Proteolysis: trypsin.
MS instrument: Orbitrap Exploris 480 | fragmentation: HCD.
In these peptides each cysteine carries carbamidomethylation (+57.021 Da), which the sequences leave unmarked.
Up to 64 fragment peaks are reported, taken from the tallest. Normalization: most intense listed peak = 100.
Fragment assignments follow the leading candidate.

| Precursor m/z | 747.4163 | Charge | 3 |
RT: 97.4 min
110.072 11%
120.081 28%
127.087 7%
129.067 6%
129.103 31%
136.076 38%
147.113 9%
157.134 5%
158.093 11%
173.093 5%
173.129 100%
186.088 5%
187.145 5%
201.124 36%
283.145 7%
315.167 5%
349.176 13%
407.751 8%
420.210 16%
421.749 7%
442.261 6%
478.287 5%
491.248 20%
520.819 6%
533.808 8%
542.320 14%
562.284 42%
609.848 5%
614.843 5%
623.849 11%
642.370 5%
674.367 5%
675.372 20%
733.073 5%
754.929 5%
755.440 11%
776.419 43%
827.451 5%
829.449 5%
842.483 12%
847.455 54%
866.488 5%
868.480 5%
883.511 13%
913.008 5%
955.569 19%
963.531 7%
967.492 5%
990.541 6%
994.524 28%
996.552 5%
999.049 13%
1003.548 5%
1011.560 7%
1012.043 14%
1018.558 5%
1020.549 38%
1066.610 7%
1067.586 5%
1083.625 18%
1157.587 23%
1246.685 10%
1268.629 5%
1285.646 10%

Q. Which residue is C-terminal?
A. Lysine [K].

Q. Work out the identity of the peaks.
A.
120.081 immonium F
129.103 y1-18
136.076 immonium Y
147.113 y1
173.093 int(AT)
173.129 a2
201.124 b2
315.167 b3
349.176 y3
420.210 y4
421.749 b7(2+)
478.287 b8(2+)
491.248 y5
533.808 b9-17(2+)
542.320 b9(2+)
562.284 y6
614.843 b10-18(2+)
623.849 b10(2+)
675.372 y7
776.419 y8
827.451 y15(2+)
829.449 y9-18
842.483 b7
847.455 y9
866.488 b15-18(2+)
913.008 y16(2+)
955.569 b8
963.531 y17(2+)
994.524 y10
1012.043 y18-17(2+)
1020.549 y18(2+)
1066.610 b9-17
1083.625 b9
1157.587 y11
1246.685 b10
1268.629 y12-17
1285.646 y12

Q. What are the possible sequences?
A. TVNTK[+43.0058]RVIQYFATIAAASDK - highly likely, 90%

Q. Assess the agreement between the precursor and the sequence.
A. The expected m/z is 747.4060, making the error +13.8 ppm.

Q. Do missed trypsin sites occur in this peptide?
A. No cut occurred after R6, so the count is 1.

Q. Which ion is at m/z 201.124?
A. m/z 201.124, ion b2, the first 2 residues (TV), charge 1+.

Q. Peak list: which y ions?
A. y1, y3, y4, y5, y6, y7, y8, y9, y10, y11, y12, y15, y16, y17 and y18.